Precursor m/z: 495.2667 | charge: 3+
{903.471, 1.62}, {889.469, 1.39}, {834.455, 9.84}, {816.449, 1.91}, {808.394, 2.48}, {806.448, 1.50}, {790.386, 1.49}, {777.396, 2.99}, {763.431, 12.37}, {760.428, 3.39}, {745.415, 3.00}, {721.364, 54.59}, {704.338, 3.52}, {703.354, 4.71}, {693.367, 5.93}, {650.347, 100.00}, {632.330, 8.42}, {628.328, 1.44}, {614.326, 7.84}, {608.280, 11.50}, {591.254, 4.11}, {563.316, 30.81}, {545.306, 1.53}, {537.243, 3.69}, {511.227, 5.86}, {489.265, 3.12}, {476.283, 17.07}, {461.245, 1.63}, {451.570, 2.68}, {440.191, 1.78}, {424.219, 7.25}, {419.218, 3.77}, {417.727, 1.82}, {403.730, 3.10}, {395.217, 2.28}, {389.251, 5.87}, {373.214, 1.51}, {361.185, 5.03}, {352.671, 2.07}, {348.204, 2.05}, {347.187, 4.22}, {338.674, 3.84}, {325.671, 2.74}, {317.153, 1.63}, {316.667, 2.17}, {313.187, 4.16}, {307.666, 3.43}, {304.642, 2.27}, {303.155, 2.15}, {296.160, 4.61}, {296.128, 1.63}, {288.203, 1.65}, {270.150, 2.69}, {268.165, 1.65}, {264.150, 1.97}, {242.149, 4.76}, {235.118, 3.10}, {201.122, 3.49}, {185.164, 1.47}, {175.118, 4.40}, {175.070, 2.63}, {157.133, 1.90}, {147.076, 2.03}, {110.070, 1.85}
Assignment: LPHSSQALSSSTLR (confident, 99%)
Elemental formula: C62H106N20O22
Theoretical neutral mass: 1482.7791 Da
Precursor error: -0.5 ppm
Intensity explained: 78%
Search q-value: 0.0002
Measured neutral mass: 1482.778 Da
Explained peaks:
650.347 y6
721.364 b7
563.316 y5
476.283 y4
763.431 y7
608.280 internal-PHSSQA
834.455 b8
632.330 y6-H2O
693.367 a7
389.251 y3
361.185 b7++
703.354 b7-H2O
175.118 y1
313.187 internal-QAL
537.243 internal-PHSSQ
704.338 b7-NH3
201.122 internal-LS
489.265 precursor-H2O+++
235.118 internal-PH
745.415 y7-H2O
325.671 b6++
175.070 internal-SS
352.671 b7-NH3++
348.204 b3
147.076 internal-SS-CO
110.070 imm. H
417.727 b8++
440.191 internal-HSSQ
288.203 y2
461.245 b9++
317.153 b6-NH3++
903.471 b9-H2O
545.306 y5-H2O
373.214 y7-H2O++
806.448 a8
628.328 y12-H2O++

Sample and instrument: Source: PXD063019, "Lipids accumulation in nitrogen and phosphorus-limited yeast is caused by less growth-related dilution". Species in the dataset: Yarrowia lipolytica and Rhodotorula toruloides. Experimental condition: strain: IFO0880; material: cells; method: label-free data-dependent acquisition, Orbitrap Fusion Lumos. Protein cleavage by trypsin. The spectra were recorded with HCD fragmentation.